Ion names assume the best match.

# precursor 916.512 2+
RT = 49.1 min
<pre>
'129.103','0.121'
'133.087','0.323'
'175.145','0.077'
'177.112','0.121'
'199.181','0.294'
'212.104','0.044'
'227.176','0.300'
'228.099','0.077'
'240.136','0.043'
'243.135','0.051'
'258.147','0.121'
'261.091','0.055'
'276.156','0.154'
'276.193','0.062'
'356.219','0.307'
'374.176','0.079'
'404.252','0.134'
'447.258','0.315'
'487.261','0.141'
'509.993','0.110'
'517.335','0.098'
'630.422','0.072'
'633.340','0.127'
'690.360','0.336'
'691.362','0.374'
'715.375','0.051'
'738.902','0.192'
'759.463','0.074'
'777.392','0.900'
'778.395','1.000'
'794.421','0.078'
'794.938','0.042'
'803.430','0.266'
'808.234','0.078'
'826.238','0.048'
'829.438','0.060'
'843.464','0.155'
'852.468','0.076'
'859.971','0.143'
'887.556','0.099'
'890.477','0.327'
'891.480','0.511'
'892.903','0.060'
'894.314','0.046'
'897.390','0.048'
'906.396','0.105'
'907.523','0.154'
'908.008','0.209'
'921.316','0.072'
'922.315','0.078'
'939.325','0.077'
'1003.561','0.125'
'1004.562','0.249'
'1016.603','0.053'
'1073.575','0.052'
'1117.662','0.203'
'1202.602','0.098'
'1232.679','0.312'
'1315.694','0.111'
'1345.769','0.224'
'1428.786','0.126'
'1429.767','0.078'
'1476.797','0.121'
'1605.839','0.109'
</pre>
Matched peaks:
- 276.156: y(2) +EK
- 404.252: y(3) +K
- 517.335: y(4) +L
- 630.422: y(5) +L
- 759.463: y(6) +E
- 887.556: y(7) +K
- 1016.603: y(8) +E
- 1117.662: y(9) +T
- 1232.679: y(10) +D
- 1345.769: y(11) +L
- 1476.797: y(12) +M
- 738.902: y(12)^2
- 1605.839: y(13) +E
- 803.430: y(13)^2
- 859.971: y(14)^2 +L
- 227.176: b(2) +LL
- 356.219: b(3) +E
- 487.261: b(4) +M
- 715.375: b(6) +LD
- 1073.575: b(9) +TEK
- 1202.602: b(10) +E
- 1315.694: b(11) +L
- 1428.786: b(12) +L
- 843.464: b(14)^2 +KE
- 129.103: y(1)-H2O
- 258.147: y(2)-H2O
- 794.421: y(13)-H2O^2
- 199.181: a(2)
- 908.008: prec-NH3^2
- 374.176: internal LEM
Shortlist:
1. LLEMLDTEKELLKEK - 99%
Backbone bonds with an ion: 14 of 14
Protein: Coiled-coil domain-containing protein 91 (CCDC91, Q7Z6B0)
Neutral mass: 1831.009 Da

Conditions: organism=Homo sapiens. Peptides were generated by digestion with trypsin. Frag. method: HCD.